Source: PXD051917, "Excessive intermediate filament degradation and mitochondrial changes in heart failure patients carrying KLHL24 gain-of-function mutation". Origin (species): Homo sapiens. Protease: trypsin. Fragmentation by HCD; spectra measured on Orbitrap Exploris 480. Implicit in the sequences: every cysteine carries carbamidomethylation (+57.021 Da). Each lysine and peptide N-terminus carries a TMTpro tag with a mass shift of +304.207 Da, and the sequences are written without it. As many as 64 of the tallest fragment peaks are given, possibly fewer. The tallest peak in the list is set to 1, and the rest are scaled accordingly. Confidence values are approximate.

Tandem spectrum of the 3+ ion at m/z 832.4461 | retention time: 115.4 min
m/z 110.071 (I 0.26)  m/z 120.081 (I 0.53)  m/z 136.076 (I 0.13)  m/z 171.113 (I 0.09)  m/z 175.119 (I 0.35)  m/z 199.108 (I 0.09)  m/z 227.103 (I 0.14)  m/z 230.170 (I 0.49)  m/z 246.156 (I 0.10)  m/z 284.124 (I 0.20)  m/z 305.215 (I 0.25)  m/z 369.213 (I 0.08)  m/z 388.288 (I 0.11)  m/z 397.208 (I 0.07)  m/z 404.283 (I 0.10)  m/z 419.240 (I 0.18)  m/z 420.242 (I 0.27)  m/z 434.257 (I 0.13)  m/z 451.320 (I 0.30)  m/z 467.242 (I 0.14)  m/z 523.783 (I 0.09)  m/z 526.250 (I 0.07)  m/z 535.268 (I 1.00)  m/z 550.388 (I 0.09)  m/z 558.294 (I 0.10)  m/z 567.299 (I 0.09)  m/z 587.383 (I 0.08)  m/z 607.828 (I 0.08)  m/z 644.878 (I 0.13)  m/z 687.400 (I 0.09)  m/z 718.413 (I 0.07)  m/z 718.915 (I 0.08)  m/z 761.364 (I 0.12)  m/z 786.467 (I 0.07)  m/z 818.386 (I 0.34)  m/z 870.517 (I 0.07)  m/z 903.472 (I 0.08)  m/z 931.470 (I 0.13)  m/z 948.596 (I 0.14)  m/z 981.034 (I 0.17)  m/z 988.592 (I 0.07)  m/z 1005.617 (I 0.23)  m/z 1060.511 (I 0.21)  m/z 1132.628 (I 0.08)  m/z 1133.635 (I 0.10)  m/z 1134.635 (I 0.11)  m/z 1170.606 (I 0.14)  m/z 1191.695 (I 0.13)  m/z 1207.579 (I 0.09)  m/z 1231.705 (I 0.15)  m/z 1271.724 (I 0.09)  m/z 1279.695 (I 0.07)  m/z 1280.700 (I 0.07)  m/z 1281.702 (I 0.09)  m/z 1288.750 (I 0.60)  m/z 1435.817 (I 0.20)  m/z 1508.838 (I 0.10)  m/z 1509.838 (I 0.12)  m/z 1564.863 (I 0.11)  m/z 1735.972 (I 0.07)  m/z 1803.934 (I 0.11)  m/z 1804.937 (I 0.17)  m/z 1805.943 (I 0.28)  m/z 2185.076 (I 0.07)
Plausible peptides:
#1 DDPEGLEFPWGPKPFR | 99%
Modified residues: only the fixed ones
Elemental formula: C105[13C]14H173N23[15N]4O31
Monoisotopic mass: 2494.3142 Da
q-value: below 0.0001
Protein match: Nucleoredoxin (NXN, Q6DKJ4)
Protein positions: 156-171
Protein's organism: Homo sapiens
Peaks accounted for: 120.081: imm(F), 171.113: int GL, 175.119: y1, 199.108: int PE-CO, 227.103: int PE, 284.124: int PEG, 305.215: intact tag, 397.208: int PEGL, 419.240: y3, 420.242: b1, 526.250: int PEGLE, 535.268: b2, 587.383: int GPK, 644.878: y8^2+, 718.413: y9^2+, 718.915: y9^2+ iso1, 761.364: b4, 818.386: b5, 870.517: int PWGPK, 903.472: a6, 931.470: b6, 948.596: y5, 981.034: y14^2+, 988.592: y6-NH3, 1005.617: y6, 1060.511: b7, 1191.695: y7, 1207.579: b8, 1271.724: y8-NH3, 1288.750: y8, 1435.817: y9, 1564.863: y10